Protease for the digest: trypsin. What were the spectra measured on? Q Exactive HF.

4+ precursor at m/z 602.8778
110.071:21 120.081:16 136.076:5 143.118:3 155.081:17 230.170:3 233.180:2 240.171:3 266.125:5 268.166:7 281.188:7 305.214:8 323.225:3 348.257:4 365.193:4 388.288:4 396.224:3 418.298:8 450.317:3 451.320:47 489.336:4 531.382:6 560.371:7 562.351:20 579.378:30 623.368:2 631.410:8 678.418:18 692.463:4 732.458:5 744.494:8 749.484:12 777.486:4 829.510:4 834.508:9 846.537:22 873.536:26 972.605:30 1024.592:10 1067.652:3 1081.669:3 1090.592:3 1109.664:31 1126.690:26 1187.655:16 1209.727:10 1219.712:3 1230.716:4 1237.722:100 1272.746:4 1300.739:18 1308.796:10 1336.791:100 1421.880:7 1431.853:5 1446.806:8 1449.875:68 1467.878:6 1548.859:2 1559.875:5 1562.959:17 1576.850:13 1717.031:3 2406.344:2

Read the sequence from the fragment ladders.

The precursor ion at m/z 602.8778 carries charge 4+, so its neutral mass is 2407.482 Da.

y series read C-terminus first; origin at water plus a proton (19.018):
y1 451.320: +432.302 = K(+304.21)
y2 579.378: +128.058 = Q
y3 692.463: +113.085 = L/I
y4 749.484: +57.021 = G
y5 846.537: +97.053 = P
What is left from the last y ion to MH+: 1561.95 = residues left unassigned

b ions: N-terminus first, starting mass one proton (1.007):
b1 418.298: +417.291 = L/I with the terminal +304.21
b2 489.336: +71.038 = A
b3 560.371: +71.035 = A
b4 631.410: +71.039 = A
b5 744.494: +113.084 = L/I
b6 873.536: +129.042 = E
b7 972.605: +99.069 = V
b8 1109.664: +137.059 = H
b9 1237.722: +128.058 = Q
b10 1336.791: +99.069 = V
b11 1449.875: +113.084 = L/I
b12 1562.959: +113.084 = L/I
b14 1717.031: +154.072 = possibly G + P
Gap between the last b ion and the whole peptide (MH+, less water): 673.45 = residues left unassigned

The matched sequence, (tmtpro)-IAAALEVHQVLLPGLQK(tmtpro), has a theoretical mass of 2407.481 Da. These steps cannot tell L from I.

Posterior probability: 99%
Annotated peaks:
y1+ 451.320
y2+ 579.378
y3+ 692.463
y4+ 749.484
y5+ 846.537
b1+ 418.298
b2+ 489.336
b3+ 560.371
b4+ 631.410
b5+ 744.494
b6+ 873.536
b7+ 972.605
b8+ 1109.664
b9+ 1237.722
b10+ 1336.791
b11+ 1449.875
b12+ 1562.959
b14+ 1717.031
y2-NH3+ 562.351
y4-NH3+ 732.458
y5-NH3+ 829.510
b9-H2O+ 1219.712
b11-H2O+ 1431.853
a8+ 1081.669
a9+ 1209.727
a10+ 1308.796
a11+ 1421.880
internal PG 155.081
internal HQ 266.125
internal LPG 268.166
internal VHQ 365.193
internal PGLQ 396.224
imm(H) 110.071
cleaved tag 305.214